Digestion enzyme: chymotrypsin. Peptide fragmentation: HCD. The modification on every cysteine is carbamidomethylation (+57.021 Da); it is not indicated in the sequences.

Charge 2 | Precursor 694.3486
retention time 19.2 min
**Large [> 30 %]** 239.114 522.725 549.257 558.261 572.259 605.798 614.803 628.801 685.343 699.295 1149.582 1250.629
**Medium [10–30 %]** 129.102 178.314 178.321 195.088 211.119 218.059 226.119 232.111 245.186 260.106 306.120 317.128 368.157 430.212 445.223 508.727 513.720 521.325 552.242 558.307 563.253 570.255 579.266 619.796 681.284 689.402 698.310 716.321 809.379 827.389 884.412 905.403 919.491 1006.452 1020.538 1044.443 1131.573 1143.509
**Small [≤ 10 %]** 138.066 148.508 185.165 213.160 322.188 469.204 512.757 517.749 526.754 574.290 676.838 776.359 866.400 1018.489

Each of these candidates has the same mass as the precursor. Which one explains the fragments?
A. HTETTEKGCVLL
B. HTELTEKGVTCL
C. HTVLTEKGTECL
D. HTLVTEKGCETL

A
Match counts for b and y ions: 18 for A, 6 for B, 4 for C and 4 for D.

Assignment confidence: confident, 99%
Peaks accounted for: 185.165: internal-VL-CO, 211.119: a2, 213.160: internal-VL, 218.059: internal-GC, 232.111: internal-CV-CO, 239.114: b2, 245.186: y2, 260.106: internal-CV, 317.128: internal-GCV, 368.157: b3, 430.212: internal-GCVL, 445.223: internal-KGCV, 469.204: b4, 513.720: b9-H2O^2, 522.725: b9^2, 552.242: b5-H2O, 563.253: b10-H2O^2, 570.255: b5, 572.259: b10^2, 619.796: b11-H2O^2, 628.801: b11^2, 681.284: b6-H2O, 685.343: prec-H2O^2, 689.402: y6, 699.295: b6, 809.379: b7-H2O, 827.389: b7, 866.400: b8-H2O, 884.412: b8, 919.491: y8, 1020.538: y9, 1044.443: b9, 1131.573: y10-H2O, 1143.509: b10, 1149.582: y10, 1250.629: y11